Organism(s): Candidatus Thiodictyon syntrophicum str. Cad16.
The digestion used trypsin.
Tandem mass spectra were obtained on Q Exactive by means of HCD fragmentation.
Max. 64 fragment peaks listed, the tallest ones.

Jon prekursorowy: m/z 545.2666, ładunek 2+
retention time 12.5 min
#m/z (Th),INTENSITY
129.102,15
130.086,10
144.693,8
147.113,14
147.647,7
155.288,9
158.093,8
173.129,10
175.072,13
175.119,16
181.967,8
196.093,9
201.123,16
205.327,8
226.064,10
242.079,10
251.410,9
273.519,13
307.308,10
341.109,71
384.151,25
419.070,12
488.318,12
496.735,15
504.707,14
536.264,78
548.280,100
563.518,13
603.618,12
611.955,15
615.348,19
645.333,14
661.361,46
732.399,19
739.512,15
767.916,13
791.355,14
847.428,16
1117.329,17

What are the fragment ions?
y1 +R = 175.12 | y5 = 548.28 | y6 +L = 661.36 | y7 +A = 732.40 | y8 +D = 847.43 | y1-NH3 = 158.09 | b3-NH3 = 341.11 | prec-H2O++ = 536.26

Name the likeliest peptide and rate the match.
QNDALGTTNR, firm

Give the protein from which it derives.
FMN-binding glutamate synthase family protein (THSYN_04270, A0A2K8U3U2), residues 7 to 16.